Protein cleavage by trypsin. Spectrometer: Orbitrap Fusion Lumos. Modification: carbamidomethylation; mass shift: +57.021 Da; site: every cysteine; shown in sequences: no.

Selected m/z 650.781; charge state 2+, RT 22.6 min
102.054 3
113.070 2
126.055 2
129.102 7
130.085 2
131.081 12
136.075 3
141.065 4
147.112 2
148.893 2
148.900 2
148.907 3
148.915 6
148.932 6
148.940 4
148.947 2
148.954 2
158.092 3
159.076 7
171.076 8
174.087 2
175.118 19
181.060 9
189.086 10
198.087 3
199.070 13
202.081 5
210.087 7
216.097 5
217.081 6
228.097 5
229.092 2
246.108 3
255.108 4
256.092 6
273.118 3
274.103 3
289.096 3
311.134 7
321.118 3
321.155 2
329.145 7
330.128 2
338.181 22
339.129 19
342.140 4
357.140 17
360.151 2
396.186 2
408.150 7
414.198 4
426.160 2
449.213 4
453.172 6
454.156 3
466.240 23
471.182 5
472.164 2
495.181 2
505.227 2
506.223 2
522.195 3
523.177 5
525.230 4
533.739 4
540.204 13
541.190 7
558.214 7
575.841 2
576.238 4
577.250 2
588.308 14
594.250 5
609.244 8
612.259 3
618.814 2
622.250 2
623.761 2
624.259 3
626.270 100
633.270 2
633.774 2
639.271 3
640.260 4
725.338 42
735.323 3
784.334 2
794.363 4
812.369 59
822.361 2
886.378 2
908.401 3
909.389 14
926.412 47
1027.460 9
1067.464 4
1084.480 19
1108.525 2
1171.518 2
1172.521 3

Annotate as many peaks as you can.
{"y1": 175.118, "y2": 338.181, "y3": 466.240, "y4": 626.270, "y5": 725.338, "y6": 812.369, "y7": 926.412, "y8": 1027.460, "y9": 1084.480, "y10": 1171.518, "b2": 217.081, "b3": 274.103, "y1-NH3": 158.092, "y2-NH3": 321.155, "y3-NH3": 449.213, "y4-NH3": 609.244, "y6-H2O": 794.363, "y7-H2O": 908.401, "y7-NH3": 909.389, "y8-H2O++": 505.227, "y9-NH3": 1067.464, "y9-H2O++": 533.739, "y10-H2O++": 577.250, "b2-H2O": 199.070, "b3-H2O": 256.092, "b4-H2O": 357.140, "b5-H2O": 471.182, "b5-NH3": 472.164, "b6-H2O": 558.214, "a1": 102.054, "a2": 189.086, "a3": 246.108, "GT-CO internal": 131.081, "GT-H2O internal": 141.065, "GT internal": 159.076, "NS-CO internal": 174.087, "TN-H2O internal": 198.087, "NS internal": 202.081, "TN internal": 216.097, "GTN-H2O internal": 255.108, "GTN internal": 273.118, "CQ internal": 289.096, "SGTN internal": 360.151, "Y immonium": 136.075, "y10 iso1": 1172.521}

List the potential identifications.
{"ESGTNSVCQYR": "99%"}

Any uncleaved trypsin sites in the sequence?
None present.

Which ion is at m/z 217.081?
The ion b2 gives the peak at m/z 217.081; it corresponds to the first 2 residues (ES), charge 1+.

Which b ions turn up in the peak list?
b2 and b3.

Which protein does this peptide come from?
4-alpha-glucanotransferase (CTM58_09695, A0A2M8TWR0), residues 26 to 36; number of other genes with the same peptide: 12.